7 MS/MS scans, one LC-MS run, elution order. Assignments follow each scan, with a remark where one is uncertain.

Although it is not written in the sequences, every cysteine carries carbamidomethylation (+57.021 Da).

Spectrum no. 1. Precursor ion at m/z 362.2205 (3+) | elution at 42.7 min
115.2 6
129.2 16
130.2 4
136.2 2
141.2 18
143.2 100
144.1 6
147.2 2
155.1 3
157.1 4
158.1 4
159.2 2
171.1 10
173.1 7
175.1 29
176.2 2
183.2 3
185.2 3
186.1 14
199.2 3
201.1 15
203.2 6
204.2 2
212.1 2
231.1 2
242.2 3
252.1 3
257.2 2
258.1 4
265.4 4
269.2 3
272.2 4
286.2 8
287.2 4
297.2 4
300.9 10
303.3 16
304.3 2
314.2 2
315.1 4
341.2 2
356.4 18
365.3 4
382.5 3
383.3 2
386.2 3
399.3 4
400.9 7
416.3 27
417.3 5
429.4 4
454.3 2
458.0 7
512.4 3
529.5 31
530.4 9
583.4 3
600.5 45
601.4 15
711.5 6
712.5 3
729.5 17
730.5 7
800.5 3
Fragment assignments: 143.2 = a(2), 157.1 = y(1)-H2O, 171.1 = b(2), 175.1 = y(1), 201.1 = y(5)(3+), 300.9 = y(5)(2+), 303.3 = y(2), 365.3 = y(6)(2+), 399.3 = y(3)-NH3, 400.9 = y(7)(2+), 416.3 = y(3), 417.3 = y(3)+i, 429.4 = y(8)(2+), 458.0 = y(9)(2+), 512.4 = y(4)-NH3, 529.5 = y(4), 530.4 = y(4)+i, 600.5 = y(5), 601.4 = y(5)+i, 729.5 = y(6), 730.5 = y(6)+i, 800.5 = y(7)
Plausible peptides:
#1 GLGGAEALIKR (confidence 0.99)
Chemical formula: C47H85N15O14

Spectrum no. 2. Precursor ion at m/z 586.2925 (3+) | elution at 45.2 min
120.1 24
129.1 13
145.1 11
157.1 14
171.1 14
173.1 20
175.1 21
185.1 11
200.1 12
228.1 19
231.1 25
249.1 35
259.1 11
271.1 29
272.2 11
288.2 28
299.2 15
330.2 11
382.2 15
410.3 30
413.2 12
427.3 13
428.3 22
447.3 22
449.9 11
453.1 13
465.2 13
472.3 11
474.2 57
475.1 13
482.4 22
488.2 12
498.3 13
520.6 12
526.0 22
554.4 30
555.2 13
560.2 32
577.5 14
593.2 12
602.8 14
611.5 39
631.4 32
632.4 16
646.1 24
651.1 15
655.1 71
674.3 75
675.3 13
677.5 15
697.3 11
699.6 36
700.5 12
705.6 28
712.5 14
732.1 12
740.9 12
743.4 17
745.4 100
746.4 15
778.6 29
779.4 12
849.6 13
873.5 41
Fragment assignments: 120.1 = Imm-F, 175.1 = y(1), 249.1 = a(2), 259.1 = b(2)-H2O, 330.2 = b(3)-H2O, 447.3 = y(4), 482.4 = y(9)(2+), 526.0 = y(10)(2+), 554.4 = y(11)(2+), 560.2 = y(5), 611.5 = y(12)(2+), 631.4 = y(6), 632.4 = y(6)+i, 655.1 = y(13)(2+), 699.6 = b(14)(2+), 705.6 = y(14)(2+), 740.9 = y(15)(2+), 778.6 = y(7), 779.4 = y(7)+i, 849.6 = y(8)
Plausible peptides:
#1 EFATSNGSNAFALSGKR (confidence 0.50)
#2 EFATSNGSNAFAISGKR (confidence 0.50)

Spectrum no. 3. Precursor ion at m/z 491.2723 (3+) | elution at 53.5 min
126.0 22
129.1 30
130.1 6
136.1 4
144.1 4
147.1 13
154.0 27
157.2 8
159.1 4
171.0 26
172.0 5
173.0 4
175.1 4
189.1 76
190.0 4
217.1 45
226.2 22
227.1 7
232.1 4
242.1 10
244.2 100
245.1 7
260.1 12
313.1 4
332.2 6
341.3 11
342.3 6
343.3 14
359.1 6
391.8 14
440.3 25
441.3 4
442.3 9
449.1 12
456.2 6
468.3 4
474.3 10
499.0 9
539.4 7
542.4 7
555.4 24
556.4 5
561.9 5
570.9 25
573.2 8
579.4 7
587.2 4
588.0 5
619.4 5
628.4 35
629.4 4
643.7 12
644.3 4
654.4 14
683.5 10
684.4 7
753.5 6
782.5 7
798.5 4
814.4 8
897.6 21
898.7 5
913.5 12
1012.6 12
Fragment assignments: 129.1 = y(1)-H2O, 147.1 = y(1), 189.1 = a(2), 217.1 = b(2), 226.2 = y(2)-H2O, 244.2 = y(2), 332.2 = b(3), 343.3 = y(3), 391.8 = y(7)(2+), 440.3 = y(8)-H2O(2+), 442.3 = y(4), 449.1 = y(8)(2+), 499.0 = y(9)(2+), 542.4 = y(10)(2+), 555.4 = y(5), 556.4 = y(5)+i, 561.9 = y(11)-H2O(2+), 570.9 = y(11)(2+), 628.4 = y(12)(2+), 654.4 = b(13)-H2O(2+), 683.5 = y(6), 782.5 = y(7), 897.6 = y(8), 898.7 = y(8)+i
Plausible peptides:
#1 SEDGSVDVKLVVPK (confidence 0.99)
Chemical formula: C64H110N16O23

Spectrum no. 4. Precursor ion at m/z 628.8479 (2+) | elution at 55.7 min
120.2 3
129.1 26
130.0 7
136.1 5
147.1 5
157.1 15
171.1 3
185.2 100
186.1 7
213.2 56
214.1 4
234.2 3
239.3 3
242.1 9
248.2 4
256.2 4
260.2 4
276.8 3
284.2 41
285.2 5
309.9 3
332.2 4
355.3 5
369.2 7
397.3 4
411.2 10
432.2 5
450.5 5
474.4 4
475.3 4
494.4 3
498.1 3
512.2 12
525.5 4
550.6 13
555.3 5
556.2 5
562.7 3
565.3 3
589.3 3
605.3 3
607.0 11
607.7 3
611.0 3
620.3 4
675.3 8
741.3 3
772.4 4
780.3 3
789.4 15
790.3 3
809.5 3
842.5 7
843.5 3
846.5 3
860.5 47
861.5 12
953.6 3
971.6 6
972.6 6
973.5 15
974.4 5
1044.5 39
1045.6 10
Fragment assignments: 129.1 = y(1)-H2O, 136.1 = Imm-Y, 147.1 = y(1), 185.2 = a(2), 213.2 = b(2), 248.2 = y(2), 256.2 = a(3), 284.2 = b(3), 369.2 = a(4), 397.3 = b(4), 411.2 = y(3), 512.2 = y(4), 565.3 = b(6)-NH3, 675.3 = y(5), 772.4 = y(6)-NH3, 789.4 = y(6), 790.3 = y(6)+i, 842.5 = y(7)-H2O, 846.5 = b(8), 860.5 = y(7), 861.5 = y(7)+i, 973.5 = y(8), 974.4 = y(8)+i, 1044.5 = y(9), 1045.6 = y(9)+i
Plausible peptides:
#1 LVAIANYTYTK (confidence 0.99)
Chemical formula: C59H93N13O17

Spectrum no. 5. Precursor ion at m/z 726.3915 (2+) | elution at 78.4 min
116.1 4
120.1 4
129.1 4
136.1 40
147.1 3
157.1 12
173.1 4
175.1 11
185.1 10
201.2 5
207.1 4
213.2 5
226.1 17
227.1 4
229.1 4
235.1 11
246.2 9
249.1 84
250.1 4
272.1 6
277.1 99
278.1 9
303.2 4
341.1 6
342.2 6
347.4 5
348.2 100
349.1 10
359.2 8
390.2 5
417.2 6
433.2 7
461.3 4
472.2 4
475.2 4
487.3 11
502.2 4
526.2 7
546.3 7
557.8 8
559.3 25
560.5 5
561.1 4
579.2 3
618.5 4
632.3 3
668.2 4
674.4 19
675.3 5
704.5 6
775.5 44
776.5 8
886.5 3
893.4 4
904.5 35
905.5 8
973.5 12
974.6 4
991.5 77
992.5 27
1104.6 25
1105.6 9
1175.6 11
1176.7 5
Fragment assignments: 136.1 = Imm-Y, 157.1 = y(1)-H2O, 175.1 = y(1), 229.1 = y(2)-NH3, 246.2 = y(2), 249.1 = a(2), 277.1 = b(2), 348.2 = b(3), 359.2 = y(3), 433.2 = a(4), 461.3 = b(4), 472.2 = y(4), 487.3 = y(9)-H2O(2+), 559.3 = y(5), 560.5 = y(5)+i, 674.4 = y(6), 675.3 = y(6)+i, 775.5 = y(7), 776.5 = y(7)+i, 886.5 = y(8)-H2O, 893.4 = b(8), 904.5 = y(8), 905.5 = y(8)+i, 973.5 = y(9)-H2O, 991.5 = y(9), 992.5 = y(9)+i, 1104.6 = y(10), 1105.6 = y(10)+i, 1175.6 = y(11), 1176.7 = y(11)+i
Plausible peptides:
#1 LYALSETDSLLAR (confidence 0.99)
Chemical formula: C64H106N16O22

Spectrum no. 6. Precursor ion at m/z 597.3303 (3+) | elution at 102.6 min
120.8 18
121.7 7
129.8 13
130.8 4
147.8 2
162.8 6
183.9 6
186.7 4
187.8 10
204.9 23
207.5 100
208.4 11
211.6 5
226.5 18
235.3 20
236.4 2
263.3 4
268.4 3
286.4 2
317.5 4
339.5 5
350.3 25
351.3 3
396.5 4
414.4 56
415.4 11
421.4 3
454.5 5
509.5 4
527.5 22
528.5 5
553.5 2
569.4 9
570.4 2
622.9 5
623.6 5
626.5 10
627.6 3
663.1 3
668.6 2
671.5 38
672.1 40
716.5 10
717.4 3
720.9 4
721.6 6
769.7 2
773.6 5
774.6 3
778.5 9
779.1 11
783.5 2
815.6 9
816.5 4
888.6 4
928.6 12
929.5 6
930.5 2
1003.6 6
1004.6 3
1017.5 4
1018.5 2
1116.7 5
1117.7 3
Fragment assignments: 235.3 = b(2), 317.5 = y(3), 350.3 = b(3), 351.3 = b(3)+i, 396.5 = y(4)-H2O, 414.4 = y(4), 415.4 = y(4)+i, 527.5 = y(5), 622.9 = y(11)(2+), 626.5 = y(6), 627.6 = y(6)+i, 671.5 = y(12)(2+), 773.6 = y(7), 774.6 = y(7)+i, 778.5 = y(14)(2+), 888.6 = y(8), 1003.6 = y(9), 1004.6 = y(9)+i, 1017.5 = b(9), 1018.5 = b(9)+i, 1116.7 = y(10), 1117.7 = y(10)+i
Plausible peptides:
#1 SFDVPKLDDFVLPIGK (confidence 0.99)
Chemical formula: C85H132N18O24

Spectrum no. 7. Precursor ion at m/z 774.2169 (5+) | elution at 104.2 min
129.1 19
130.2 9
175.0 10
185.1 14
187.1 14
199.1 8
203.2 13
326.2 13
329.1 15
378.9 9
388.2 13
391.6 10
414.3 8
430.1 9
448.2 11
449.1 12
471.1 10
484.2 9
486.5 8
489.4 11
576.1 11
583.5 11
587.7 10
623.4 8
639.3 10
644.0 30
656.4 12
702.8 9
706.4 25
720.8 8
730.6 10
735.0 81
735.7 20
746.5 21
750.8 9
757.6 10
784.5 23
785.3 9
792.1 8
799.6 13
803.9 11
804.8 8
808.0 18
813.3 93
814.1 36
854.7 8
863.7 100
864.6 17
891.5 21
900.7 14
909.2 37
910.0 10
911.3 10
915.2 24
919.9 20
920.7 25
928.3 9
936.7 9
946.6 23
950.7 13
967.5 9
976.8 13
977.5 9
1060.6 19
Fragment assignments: 185.1 = b(2)-H2O, 203.2 = b(2), 388.2 = y(3), 489.4 = y(4), 702.8 = b(12)(2+), 735.0 = y(15)(2+), 746.5 = b(13)(2+), 757.6 = b(7), 813.3 = y(17)(2+), 863.7 = y(18)(2+), 909.2 = b(16)(2+), 919.9 = y(19)(2+), 946.6 = y(9), 976.8 = y(20)(2+)
Plausible peptides:
#1 TTAQEILNDFRDSPIDVIITGVGTGGHITGVAETLKK (confidence 0.99)
Chemical formula: C169H280N46O57

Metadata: The study's record names Rhizobium sp. Leaf68 and Sphingomonas sp. Leaf257. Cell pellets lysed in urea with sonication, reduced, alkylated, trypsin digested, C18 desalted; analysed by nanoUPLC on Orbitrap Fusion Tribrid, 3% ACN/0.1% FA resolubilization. The proteins were cleaved with trypsin. Acquisition: HCD on Orbitrap Fusion. The fragment scans are low resolution (about ±0.5 m/z).